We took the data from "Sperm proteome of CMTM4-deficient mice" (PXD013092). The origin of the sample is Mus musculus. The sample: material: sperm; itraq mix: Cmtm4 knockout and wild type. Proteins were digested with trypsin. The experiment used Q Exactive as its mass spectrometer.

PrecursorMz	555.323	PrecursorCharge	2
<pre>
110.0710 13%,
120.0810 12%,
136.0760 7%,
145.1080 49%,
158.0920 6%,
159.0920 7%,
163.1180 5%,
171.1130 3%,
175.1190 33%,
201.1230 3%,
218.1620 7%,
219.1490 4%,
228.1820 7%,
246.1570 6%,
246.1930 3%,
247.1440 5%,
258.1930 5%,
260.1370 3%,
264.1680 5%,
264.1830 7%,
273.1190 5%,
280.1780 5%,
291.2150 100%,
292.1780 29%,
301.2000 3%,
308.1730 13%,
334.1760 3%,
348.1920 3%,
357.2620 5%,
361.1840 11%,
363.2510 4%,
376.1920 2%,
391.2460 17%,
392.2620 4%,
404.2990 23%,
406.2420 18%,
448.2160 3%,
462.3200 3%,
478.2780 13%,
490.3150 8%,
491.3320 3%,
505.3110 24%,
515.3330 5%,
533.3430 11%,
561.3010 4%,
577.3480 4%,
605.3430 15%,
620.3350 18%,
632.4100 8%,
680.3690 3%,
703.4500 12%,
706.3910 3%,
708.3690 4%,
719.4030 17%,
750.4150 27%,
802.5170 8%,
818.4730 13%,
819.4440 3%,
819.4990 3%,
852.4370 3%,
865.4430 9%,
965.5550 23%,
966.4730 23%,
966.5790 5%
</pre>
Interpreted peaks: 291.22 -> y1 +K[+144.1021] | 406.24 -> y2 +D | 505.31 -> y3 +V | 620.34 -> y4 +D | 719.40 -> y5 +V | 818.47 -> y6 +V | 292.18 -> b1 +[+144.1021]-F | 391.25 -> b2 +V | 490.32 -> b3 +V | 605.34 -> b4 +D | 819.44 -> b6 +VD | 264.18 -> a1 | 363.25 -> a2 | 462.32 -> a3 | 577.35 -> a4 | 120.08 -> imm(F) | 145.11 -> whole tag
ID: [+144.1021]-FVVDVDK[+144.1021], 99%
PTMs: an iTRAQ 4-plex tag on the N-terminus and an iTRAQ 4-plex tag on K7 | Chemical formula: C46[13C]6H84N10[15N]2O14 | Monoisotopic mass: 1108.6372 Da | Intensity explained: 48% | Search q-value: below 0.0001 | Protein match: 26S proteasome regulatory subunit 8 (Psmc5, P62196) | Residues: 95-101